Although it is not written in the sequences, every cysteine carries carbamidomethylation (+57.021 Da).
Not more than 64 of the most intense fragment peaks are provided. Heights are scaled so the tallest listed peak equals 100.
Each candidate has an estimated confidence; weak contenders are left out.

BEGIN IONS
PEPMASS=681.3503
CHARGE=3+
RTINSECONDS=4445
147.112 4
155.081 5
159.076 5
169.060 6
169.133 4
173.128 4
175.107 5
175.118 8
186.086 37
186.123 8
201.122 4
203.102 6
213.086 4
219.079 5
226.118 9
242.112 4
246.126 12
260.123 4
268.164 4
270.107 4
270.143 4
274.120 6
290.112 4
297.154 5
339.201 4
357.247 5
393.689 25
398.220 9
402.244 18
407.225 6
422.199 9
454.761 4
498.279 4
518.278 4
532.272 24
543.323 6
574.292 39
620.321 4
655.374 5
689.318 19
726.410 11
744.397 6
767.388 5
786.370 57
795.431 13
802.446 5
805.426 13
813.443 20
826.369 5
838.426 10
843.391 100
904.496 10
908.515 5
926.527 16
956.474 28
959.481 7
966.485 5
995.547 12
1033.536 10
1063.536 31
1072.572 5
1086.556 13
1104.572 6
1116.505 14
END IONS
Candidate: TTGKPVAASLCIGPDGDLNR [99%]
PTMs: only the fixed ones
Chemical formula: C85H144N26O30S
Monoisotopic mass: 2041.0262 Da
Precursor mass error: +1.4 ppm
Bonds covered: 13 of 19
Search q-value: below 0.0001
Order not shown by the fragments: K4-A7, G16-D17, L18-N19
Assigned peaks: y(8) = 843.391; y(7) = 786.370; y(5) = 574.292; y(9) = 956.474; y(7)++ = 393.689; b(9) = 813.443; y(6) = 689.318; y(3) = 402.244; b(10) = 926.527; y(10) = 1116.505; b(9)-H2O = 795.431; b(11) = 1086.556; internal LC-CO = 246.126; b(8) = 726.410; y(8)++ = 422.199; b(9)-H2O++ = 398.220; y(1) = 175.118; internal GK = 186.123; b(2) = 203.102; internal LC = 274.120; b(9)++ = 407.225; y(8)-NH3 = 826.369; a(2) = 175.107; b(10)-H2O = 908.515; b(7) = 655.374; internal TG = 159.076; internal GP = 155.081; internal PD = 213.086; internal PVAA = 339.201; internal SL-CO = 173.128; b(10)-H2O++ = 454.761; internal SL = 201.122; b(3) = 260.123; internal GPD = 270.107; b(13)-NH3++ = 620.321; b(3)-H2O = 242.112; internal PVA = 268.164

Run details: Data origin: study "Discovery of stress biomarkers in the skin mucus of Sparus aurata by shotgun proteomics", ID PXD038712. Sample from Sparus aurata. Experimental condition: material: skin mucus; treatment: hypoxia. The digest was prepared with trypsin. MS used: Q Exactive.